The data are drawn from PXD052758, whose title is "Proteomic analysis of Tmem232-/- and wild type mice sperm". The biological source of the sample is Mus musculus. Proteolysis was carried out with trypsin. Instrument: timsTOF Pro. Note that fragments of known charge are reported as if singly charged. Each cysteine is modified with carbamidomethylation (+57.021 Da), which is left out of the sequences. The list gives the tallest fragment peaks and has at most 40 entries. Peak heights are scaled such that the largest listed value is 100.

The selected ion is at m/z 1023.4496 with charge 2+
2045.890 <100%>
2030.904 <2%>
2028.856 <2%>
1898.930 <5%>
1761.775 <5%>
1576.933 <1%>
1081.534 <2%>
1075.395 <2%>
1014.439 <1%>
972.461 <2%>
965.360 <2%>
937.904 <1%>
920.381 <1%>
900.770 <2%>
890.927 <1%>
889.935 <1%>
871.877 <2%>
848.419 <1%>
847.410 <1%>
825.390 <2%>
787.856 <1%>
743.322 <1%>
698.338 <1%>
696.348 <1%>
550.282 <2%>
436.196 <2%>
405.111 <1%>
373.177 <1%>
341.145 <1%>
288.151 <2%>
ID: GIDSTSCEDQKEFICTR 90%
Chemical formula: C82H132N24O33S2
Calculated monoisotopic mass: 2044.8830 Da
Mass error: +0.8 ppm
Explained intensity: 77%
Source protein: C-type lectin domain family 2, member m (Clec2m, Q8C634)
Location: 168-184
Taxon: Mus musculus
Peak labels: 2045.890 is parent, 1081.534 is y8, 965.360 is b9, 436.196 is y3, 825.390 is y6, 871.877 is y14-H2O^2, 1075.395 is b10-H2O, 743.322 is y11^2, 373.177 is b4, 1014.439 is parent-H2O^2, 696.348 is y5